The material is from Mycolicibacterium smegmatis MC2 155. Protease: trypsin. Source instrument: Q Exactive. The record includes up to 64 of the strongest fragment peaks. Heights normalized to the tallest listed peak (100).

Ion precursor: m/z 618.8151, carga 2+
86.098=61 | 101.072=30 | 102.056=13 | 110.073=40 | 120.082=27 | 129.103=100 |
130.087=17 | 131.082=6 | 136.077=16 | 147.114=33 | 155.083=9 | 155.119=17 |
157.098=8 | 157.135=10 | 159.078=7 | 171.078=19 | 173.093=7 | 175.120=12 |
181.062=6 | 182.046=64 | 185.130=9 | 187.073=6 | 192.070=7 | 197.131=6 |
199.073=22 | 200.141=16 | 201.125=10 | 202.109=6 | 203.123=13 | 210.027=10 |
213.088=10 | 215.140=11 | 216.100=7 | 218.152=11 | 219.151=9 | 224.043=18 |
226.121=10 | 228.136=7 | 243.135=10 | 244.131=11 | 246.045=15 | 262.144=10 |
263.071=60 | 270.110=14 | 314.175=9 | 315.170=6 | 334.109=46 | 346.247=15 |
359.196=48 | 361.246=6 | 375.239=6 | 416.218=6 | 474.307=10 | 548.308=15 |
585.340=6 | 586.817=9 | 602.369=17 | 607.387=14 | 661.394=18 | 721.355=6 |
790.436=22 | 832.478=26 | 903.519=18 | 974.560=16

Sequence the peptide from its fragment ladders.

The precursor m/z of 618.8151 at charge 2+ translates to a neutral mass of 1235.616 Da.

With water plus a proton (19.018) as the starting point, the y ladder from the C-terminus reads:
y1 147.114: +128.096 = K
y2 218.152: +71.038 = A
y3 346.247: +128.095 = K
y5 548.308: +202.061 = possibly A + M, or C + V, or D + S (order not shown)
y6 661.394: +113.086 = L/I
y7 790.436: +129.042 = E
y8 903.519: +113.083 = L/I
y9 974.560: +71.041 = A
Last y ion to whole peptide (MH+): 262.06 = possibly D + M(+15.99), or M + M (order not shown)

b ladder from the N-terminus, baseline proton = 1.007:
b2 263.071: +262.064 = possibly D + M(+15.99), or M + M (order not shown)
b3 334.109: +71.038 = A

The steps fix [262.064 Da]ALEL[202.061 Da]KAK, where a mass stands for residues that they leave open. L is written for L/I.

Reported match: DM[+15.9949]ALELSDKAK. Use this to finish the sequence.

The gap of 262.064 is DM[+15.9949], calculated 262.062.
The gap of 202.061 is SD, calculated 202.059.
Total: 1235.607 Da calculated, 1235.616 Da from the precursor.

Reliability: almost certain
Interpreted peaks:
mz,ion
86.098,imm. L/I
102.056,imm. E
129.103,y1-H2O+
130.087,y1-NH3+
147.114,y1+
199.073,b2-CH4SO+
200.141,y2-H2O+
201.125,y2-NH3+
218.152,y2+
263.071,b2+
270.110,b3-CH4SO+
314.175,int ALE
315.170,int DKA
334.109,b3+
346.247,y3+
548.308,y5+
586.817,prec-CH4SO++
661.394,y6+
790.436,y7+
903.519,y8+
974.560,y9+